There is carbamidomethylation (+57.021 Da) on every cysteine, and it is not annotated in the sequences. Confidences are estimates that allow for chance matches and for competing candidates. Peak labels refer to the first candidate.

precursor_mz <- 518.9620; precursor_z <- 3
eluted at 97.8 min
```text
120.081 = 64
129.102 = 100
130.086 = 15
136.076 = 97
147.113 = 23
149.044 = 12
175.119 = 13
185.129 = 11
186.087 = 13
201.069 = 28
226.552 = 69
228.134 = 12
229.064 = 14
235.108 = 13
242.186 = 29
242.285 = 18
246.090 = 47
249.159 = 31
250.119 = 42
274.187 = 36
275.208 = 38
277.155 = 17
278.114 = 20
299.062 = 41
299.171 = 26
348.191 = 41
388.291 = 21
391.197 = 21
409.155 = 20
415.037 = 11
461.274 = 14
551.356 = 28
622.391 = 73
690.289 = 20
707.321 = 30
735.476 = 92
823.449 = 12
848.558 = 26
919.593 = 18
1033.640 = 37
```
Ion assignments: 147.11 -> y1 +K, 275.21 -> y2 +K, 388.29 -> y3 +L, 551.36 -> y4 +Y, 622.39 -> y5 +A, 735.48 -> y6 +I, 848.56 -> y7 +I, 919.59 -> y8 +A, 1033.64 -> y9 +N, 246.09 -> b2 +MN, 409.16 -> b3 +Y, 707.32 -> b6 +LNA, 129.10 -> y1-H2O, 130.09 -> y1-NH3, 229.06 -> b2-NH3, 690.29 -> b6-NH3, 185.13 -> int AI, 186.09 -> int NA, 228.13 -> int LN, 235.11 -> int AY, 242.19 -> int LK, 249.16 -> int YL-CO, 250.12 -> int NY-CO, 277.16 -> int YL, 278.11 -> int NY, 299.17 -> int LNA, 348.19 -> int IAY, 391.20 -> int NYL, 461.27 -> int IIAY, 136.08 -> Y immonium
Rank 1: MNYLNAIIAYLKK
ID confidence: almost certain
Mods: none; Chemical formula: C73H119N17O18S; Mass error: +0.1 ppm; Explained intensity: 76%; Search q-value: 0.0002; Source protein: ABC-type branched-chain amino acid transport system, permease component (Ferpe_0629, H9UB65); Position in protein: 297-309; Taxon: Fervidobacterium pennivorans; Neutral mass: 1553.864 Da; Order not shown by the fragments: M1-N2

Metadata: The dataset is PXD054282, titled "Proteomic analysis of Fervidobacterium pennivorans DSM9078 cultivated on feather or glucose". The sample derives from Fervidobacterium pennivorans DSM 9078. Proteins were extracted by bead-beating, briefly run into SDS-PAGE as a single band, alkylated and digested with trypsin. Peptides were analysed on an Orbitrap Exploris 480 in data-dependent mode and quantified by spectral counting. Sample details: strain: DSM 9078; genome: CP003260. The enzyme used for digestion was trypsin. MS used: Orbitrap Exploris 480.